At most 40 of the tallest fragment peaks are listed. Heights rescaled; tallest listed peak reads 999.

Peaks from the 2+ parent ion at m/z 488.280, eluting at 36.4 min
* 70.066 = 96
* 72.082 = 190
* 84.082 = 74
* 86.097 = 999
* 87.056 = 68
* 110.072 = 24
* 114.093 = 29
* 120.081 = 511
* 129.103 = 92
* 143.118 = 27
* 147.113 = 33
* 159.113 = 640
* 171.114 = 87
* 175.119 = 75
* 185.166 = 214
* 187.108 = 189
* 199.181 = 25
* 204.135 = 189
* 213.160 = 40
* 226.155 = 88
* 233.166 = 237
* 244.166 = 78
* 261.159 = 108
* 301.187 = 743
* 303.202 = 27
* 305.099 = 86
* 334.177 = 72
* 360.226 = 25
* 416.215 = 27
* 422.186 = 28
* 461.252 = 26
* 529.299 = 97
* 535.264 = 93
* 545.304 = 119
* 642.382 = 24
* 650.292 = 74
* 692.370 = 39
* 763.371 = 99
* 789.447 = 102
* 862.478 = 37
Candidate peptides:
#1 SVFIID[+57.0215]PK | medium, 75%
#2 another sequence or form | very low, 25%
Labelled peaks: 86.10 -> imm(L/I), 159.11 -> a2, 120.08 -> imm(F), 233.17 -> internal FI-CO, 72.08 -> imm(V), 187.11 -> b2, 261.16 -> internal FI, 789.45 -> y6, 529.30 -> y4, 70.07 -> imm(P), 129.10 -> y1-H2O, 226.16 -> y2-H2O, 244.17 -> y2, 84.08 -> imm(K-NH3), 334.18 -> b3, 147.11 -> y1, 416.22 -> y3, 360.23 -> internal VFI, 642.38 -> y5

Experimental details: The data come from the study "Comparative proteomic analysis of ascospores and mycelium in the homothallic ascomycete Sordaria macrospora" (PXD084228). Taxonomy: Sordaria macrospora. Digestion enzyme: trypsin. Spectra were recorded on Q Exactive HF using HCD fragmentation.